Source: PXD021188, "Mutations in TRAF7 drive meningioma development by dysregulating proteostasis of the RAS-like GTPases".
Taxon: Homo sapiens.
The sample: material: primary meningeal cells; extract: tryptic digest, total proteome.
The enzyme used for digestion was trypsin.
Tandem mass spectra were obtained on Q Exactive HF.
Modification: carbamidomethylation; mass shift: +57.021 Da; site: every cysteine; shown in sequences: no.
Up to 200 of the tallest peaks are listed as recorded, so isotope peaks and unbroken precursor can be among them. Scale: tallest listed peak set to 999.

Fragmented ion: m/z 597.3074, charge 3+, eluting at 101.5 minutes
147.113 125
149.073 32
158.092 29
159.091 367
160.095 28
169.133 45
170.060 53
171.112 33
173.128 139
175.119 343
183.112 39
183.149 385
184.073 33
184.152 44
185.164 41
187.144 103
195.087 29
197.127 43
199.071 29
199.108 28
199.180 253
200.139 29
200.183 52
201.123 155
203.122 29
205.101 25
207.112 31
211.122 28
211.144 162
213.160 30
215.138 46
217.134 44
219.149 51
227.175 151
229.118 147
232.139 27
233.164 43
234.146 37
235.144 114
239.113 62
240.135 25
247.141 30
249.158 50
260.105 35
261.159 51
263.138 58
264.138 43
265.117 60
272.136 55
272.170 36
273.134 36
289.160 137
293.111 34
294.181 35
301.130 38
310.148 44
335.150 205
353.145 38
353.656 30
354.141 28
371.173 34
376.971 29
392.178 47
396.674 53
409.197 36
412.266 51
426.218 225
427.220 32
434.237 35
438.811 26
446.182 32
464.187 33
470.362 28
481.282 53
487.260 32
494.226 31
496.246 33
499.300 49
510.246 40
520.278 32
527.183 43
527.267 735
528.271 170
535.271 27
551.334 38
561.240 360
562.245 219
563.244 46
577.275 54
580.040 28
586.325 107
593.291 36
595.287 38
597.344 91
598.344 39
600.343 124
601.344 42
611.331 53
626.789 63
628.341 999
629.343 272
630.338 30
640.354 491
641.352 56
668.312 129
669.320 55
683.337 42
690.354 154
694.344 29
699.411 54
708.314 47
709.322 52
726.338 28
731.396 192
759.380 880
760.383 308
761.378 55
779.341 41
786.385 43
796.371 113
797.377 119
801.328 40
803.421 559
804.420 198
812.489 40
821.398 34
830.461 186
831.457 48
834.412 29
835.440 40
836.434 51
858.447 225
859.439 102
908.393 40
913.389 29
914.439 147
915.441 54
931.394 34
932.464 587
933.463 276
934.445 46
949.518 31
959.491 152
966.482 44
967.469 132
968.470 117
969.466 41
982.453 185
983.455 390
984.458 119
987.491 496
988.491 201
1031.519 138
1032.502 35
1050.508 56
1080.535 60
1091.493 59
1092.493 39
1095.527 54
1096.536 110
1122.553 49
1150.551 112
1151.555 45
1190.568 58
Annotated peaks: 175.12: y1 +R, 289.16: y2 +N, 426.22: y3 +H, 527.27: y4 +T, 264.14: y4^2, 640.35: y5 +I, 803.42: y6 +Y, 932.46: y7 +E, 1031.52: y8 +V, 412.27: b4, 499.30: b5 +S, 628.34: b6 +E, 759.38: b7 +M, 858.45: b8 +V, 987.49: b9 +E, 1150.55: b10 +Y, 158.09: y1-NH3, 272.14: y2-NH3, 409.20: y3-NH3, 205.10: y3-NH3^2, 510.25: y4-NH3, 786.39: y6-NH3, 914.44: y7-H2O, 211.12: b2-NH3, 481.28: b5-H2O, 600.34: a6, 959.49: a9, 1122.55: a10, 173.13: LS-CO internal, 183.11: LS-H2O internal, 187.14: IT-CO internal, 197.13: IT-H2O internal, 201.12: LS internal, 215.14: IT internal, 229.12: VE internal, 239.11: TH internal, 265.12: EY-CO internal, 293.11: EY internal, 392.18: VEY internal, 427.22: y3 M+1, 528.27: y4 M+1, 601.34: a6 M+1, 629.34: b6 M+1, 641.35: y5 M+1, 760.38: b7 M+1, 804.42: y6 M+1, 915.44: y7-H2O M+1, 933.46: y7 M+1, 988.49: b9 M+1, 1151.56: b10 M+1
Top hit: RAALSEMVEYITHNR
Conf.: firm, 99%
Calculated monoisotopic mass: 1788.8941 Da
Explained intensity: 54%
Backbone bonds with an ion: 11 of 14
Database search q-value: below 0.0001
From protein: Serine/threonine-protein phosphatase 2A 56 kDa regulatory subunit gamma isoform (PPP2R5C, Q13362)
Neutral mass: 1788.900 Da
Residues the ladder does not order: R1-L4